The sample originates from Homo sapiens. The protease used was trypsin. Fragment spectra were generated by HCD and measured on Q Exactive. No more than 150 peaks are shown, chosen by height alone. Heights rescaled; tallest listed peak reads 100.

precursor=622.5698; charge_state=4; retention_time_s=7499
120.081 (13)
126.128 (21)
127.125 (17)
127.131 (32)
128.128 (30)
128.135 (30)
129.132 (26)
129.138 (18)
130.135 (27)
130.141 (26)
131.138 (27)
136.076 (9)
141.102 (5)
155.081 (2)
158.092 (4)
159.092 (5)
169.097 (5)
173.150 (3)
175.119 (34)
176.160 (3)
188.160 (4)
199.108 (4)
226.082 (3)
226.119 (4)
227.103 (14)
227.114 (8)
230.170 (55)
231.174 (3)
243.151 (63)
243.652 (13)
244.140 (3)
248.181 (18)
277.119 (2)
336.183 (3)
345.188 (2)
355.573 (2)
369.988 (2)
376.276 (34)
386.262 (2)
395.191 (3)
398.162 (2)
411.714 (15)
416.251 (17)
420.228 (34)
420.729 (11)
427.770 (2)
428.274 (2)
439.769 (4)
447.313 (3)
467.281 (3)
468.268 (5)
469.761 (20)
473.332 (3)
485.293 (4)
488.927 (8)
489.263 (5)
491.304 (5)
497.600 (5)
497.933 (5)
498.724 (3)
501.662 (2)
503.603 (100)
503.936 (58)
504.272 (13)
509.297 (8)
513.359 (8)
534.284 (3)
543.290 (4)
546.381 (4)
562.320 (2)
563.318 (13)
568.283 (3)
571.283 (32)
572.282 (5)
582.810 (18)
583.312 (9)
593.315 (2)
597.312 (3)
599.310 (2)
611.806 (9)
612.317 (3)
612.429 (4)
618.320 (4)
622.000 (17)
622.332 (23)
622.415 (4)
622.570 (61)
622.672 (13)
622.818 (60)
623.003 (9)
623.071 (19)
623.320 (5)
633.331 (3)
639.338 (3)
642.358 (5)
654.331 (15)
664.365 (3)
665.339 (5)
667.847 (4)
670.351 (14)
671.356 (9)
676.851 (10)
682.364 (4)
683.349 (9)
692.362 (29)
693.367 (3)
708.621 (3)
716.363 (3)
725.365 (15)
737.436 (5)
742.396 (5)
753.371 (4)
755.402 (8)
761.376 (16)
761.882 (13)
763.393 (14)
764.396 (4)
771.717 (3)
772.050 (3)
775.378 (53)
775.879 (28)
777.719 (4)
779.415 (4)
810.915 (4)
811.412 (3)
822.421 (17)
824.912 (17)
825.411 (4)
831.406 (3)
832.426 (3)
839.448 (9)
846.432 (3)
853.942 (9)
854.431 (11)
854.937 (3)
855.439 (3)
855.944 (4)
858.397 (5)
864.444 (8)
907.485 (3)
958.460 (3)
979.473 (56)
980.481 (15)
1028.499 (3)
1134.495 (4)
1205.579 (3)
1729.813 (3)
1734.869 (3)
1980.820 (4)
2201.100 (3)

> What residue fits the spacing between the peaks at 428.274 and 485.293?
It works out to 57.019, which fits glycine (G) (residue mass 57.021).

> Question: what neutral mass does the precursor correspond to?
The calculation (m/z − 1.00728) × 4 returns 2486.250 Da.

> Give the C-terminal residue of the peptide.
Arginine (R).

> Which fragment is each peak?
  175.119 y1+
  428.274 y3+
  485.293 y4+
  243.151 y4++
  336.183 y6++
  742.396 y7+
  839.448 y8+
  420.228 y8++
  469.761 y9++
  534.284 y10++
  582.810 y11++
  633.331 y12++
  503.603 y14+++
  599.310 y17+++
  416.251 b1+
  563.318 b2+
  692.362 b3+
  763.393 b4+
  864.444 b5+
  979.473 b6+
  611.806 b8++
  775.378 b11++
  824.912 b12++
  771.717 b19+++
  158.092 y1-NH3+
  467.281 y4-H2O+
  468.268 y4-NH3+
  597.312 y5-NH3+
  654.331 y6-NH3+
  725.365 y7-NH3+
  822.421 y8-NH3+
  411.714 y8-NH3++
  854.431 y16-NH3++
  846.432 b5-H2O+
  1205.579 b8-NH3+
  664.365 a3+
  622.570 p++++
  141.102 internal PA-CO
  155.081 internal GP
  169.097 internal PA
  199.108 internal TP
  226.119 internal PAG
  227.103 internal PE
  244.140 internal SR
  277.119 internal FE
  345.188 internal SRT
  120.081 immonium F
  159.092 immonium W
  230.170 cleaved tag
  126.128 reporter
  127.125 reporter
  127.131 reporter
  128.128 reporter
  128.135 reporter
  129.132 reporter
  129.138 reporter
  130.135 reporter
  130.141 reporter
  131.138 reporter
  231.174 cleaved tag isotope
  243.652 y4++ isotope
  420.729 y8++ isotope
  503.936 y14+++ isotope
  504.272 y14+++ 2nd isotope
  583.312 y11++ isotope
  622.818 p++++ isotope
  623.071 p++++ 2nd isotope
  623.320 p++++ 3rd isotope
  693.367 b3+ isotope
  764.396 b4+ isotope
  772.050 b19+++ isotope
  775.879 b11++ isotope
  825.411 b12++ isotope
  854.937 y16-NH3++ isotope
  855.439 y16-NH3++ 2nd isotope
  855.944 y16-NH3++ 3rd isotope
  980.481 b6+ isotope

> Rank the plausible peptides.
(tmt)-WFEATDSRTPEVPAGEGPRR
Estimated confidence: 0.99

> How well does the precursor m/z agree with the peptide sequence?
The expected m/z is 622.5699, making the error -0.2 ppm.

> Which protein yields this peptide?
TRIO and F-actin-binding protein (TRIOBP, Q9H2D6), residues 1989 to 2008.

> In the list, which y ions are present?
y1, y3, y4, y6, y7, y8, y9, y10, y11, y12, y14 and y17.

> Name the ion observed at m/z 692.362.
m/z 692.362 is b3+: the first 3 residues (WFE), charge 1+.